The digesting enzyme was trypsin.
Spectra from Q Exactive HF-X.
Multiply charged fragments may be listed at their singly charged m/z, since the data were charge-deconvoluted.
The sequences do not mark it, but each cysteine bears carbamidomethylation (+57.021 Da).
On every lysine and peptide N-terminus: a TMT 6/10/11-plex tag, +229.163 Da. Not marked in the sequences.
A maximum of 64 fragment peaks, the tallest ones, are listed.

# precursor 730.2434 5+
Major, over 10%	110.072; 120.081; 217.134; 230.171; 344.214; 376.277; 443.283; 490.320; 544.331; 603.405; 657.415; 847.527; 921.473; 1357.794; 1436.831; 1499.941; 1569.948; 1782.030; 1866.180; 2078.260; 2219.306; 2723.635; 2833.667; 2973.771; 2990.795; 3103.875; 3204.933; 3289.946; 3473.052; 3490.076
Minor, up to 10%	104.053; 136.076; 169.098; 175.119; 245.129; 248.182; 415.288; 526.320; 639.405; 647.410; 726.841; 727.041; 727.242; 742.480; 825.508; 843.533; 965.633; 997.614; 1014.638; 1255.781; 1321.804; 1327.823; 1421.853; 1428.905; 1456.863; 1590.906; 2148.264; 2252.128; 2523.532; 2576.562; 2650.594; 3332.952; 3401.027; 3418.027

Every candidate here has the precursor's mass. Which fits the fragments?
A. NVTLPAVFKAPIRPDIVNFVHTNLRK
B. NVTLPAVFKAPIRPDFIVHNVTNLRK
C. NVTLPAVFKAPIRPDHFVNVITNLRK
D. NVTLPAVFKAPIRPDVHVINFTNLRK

Chosen: A (NVTLPAVFKAPIRPDIVNFVHTNLRK).

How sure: 99%
Ions assigned: [(110.072, "immonium H"), (120.081, "immonium F"), (169.098, "int(PA)"), (230.171, "cleaved tag"), (344.214, "b1"), (376.277, "y1"), (415.288, "a2"), (443.283, "b2"), (526.320, "b3-H2O"), (544.331, "b3"), (639.405, "b4-H2O"), (657.415, "b4"), (726.841, "precursor-NH3⁵⁺"), (727.041, "precursor-NH3⁵⁺ iso1"), (727.242, "precursor-NH3⁵⁺ iso2"), (742.480, "y4-NH3"), (825.508, "b6"), (843.533, "y5-NH3"), (997.614, "y6"), (1357.794, "y9"), (1428.905, "b9"), (1456.863, "y10"), (1499.941, "b10"), (1569.948, "y11"), (1782.030, "y13"), (1866.180, "b13"), (2078.260, "b15"), (2148.264, "y16"), (2219.306, "y17"), (2576.562, "y18"), (2650.594, "b20"), (2723.635, "y19"), (2973.771, "y22-NH3"), (2990.795, "y22"), (3103.875, "y23"), (3204.933, "y24")]